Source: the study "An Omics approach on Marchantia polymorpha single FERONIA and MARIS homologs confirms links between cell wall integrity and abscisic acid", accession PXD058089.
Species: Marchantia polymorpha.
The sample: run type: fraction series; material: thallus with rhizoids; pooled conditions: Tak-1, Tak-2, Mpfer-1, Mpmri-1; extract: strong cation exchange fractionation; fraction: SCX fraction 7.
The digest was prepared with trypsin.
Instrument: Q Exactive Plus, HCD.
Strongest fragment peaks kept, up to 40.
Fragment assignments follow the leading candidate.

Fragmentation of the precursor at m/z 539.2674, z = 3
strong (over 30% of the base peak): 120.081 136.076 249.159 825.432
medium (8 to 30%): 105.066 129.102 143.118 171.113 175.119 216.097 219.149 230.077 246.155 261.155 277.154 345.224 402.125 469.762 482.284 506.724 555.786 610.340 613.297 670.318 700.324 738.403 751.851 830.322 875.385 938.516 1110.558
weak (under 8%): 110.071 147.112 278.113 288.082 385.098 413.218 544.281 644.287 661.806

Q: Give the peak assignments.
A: 175.12 (y1); 246.16 (y2); 345.22 (y3); 482.28 (y4); 610.34 (y5); 738.40 (y6); 825.43 (y7); 413.22 (y7 2+); 938.52 (y8); 469.76 (y8 2+); 1110.56 (y10); 555.79 (y10 2+); 613.30 (y11 2+); 670.32 (y12 2+); 751.85 (y13 2+); 277.15 (b2); 661.81 (y12-NH3 2+); 249.16 (a2); 143.12 (int VA-CO); 171.11 (int VA); 216.10 (int SQ); 230.08 (int ND); 278.11 (int YN); 288.08 (int DGD); 402.13 (int NDGD); 110.07 (imm. H); 136.08 (imm. Y)

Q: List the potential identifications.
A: IYNDGDLSQQHVAR, probability 99%